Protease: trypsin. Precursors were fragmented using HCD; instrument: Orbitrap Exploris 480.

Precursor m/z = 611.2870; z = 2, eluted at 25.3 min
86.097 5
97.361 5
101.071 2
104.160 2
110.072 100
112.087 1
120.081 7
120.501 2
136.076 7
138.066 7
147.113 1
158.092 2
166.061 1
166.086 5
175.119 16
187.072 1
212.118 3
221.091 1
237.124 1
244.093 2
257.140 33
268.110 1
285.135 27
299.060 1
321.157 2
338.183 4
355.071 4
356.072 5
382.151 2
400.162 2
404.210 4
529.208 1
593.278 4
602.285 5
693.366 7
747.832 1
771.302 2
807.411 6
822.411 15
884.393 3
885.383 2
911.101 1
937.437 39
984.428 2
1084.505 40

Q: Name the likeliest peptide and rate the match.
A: HFDENQIYR
Confidence: 99%

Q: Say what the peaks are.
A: {"175.119": "y1", "338.183": "y2", "693.366": "y5", "822.411": "y6", "937.437": "y7", "1084.505": "y8", "285.135": "b2", "400.162": "b3", "529.208": "b4", "771.302": "b6", "884.393": "b7", "158.092": "y1-NH3", "321.157": "y2-NH3", "382.151": "b3-H2O", "257.140": "a2", "602.285": "prec-H2O²⁺", "244.093": "EN internal", "86.097": "L/I immonium", "101.071": "Q immonium", "110.072": "H immonium", "112.087": "R-NH3 immonium", "120.081": "F immonium", "136.076": "Y immonium"}

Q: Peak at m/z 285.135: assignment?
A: m/z 285.135 represents b2, namely the first 2 residues (HF), charge 1+.

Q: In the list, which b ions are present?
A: b2, b3, b4, b6 and b7.